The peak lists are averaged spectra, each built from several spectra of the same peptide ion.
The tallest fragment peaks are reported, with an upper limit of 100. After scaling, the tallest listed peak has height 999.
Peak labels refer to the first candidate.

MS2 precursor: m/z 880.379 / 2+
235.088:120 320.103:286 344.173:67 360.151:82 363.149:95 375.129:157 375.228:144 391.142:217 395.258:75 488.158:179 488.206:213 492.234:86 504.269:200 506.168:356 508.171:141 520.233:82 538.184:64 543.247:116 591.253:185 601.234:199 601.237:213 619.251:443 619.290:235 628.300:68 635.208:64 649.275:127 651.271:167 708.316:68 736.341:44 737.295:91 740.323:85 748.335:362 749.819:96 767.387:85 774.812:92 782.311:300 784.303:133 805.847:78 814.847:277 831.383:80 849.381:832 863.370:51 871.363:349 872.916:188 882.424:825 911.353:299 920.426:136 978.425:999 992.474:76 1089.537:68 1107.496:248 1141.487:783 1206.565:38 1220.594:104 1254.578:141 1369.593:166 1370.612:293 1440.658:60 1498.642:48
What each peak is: a2 (235.088), b3 (320.103), a4 (363.149), int(MGAD) (375.129), y3 (375.228), b4 (391.142), b5-H2O (488.158), y4 (504.269), b5 (506.168), a6 (591.253), b6-H2O (601.237), b6 (619.251), y5 (619.290), y13-H2O 2+ (740.323), y6 (748.335), b7 (782.311), y14-H2O 2+ (805.847), y14 2+ (814.847), y7-H2O (831.383), y7 (849.381), precursor-H2O 2+ (871.363), b8 (911.353), y8 (978.425), y9 (1141.487), y10 (1254.578), y11 (1369.593)
ID: MMGADLYETEDEISR, almost certain
Elemental formula: C72H114N18O29S2; Matched intensity: 64%; Bond coverage: 11 of 14; From protein: Glucose-1-phosphate adenylyltransferase large subunit 2, chloroplastic/amyloplastic (AGP2, P55234); Species: Zea mays

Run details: Organism: Zea mays. How were the ions fragmented? By CID.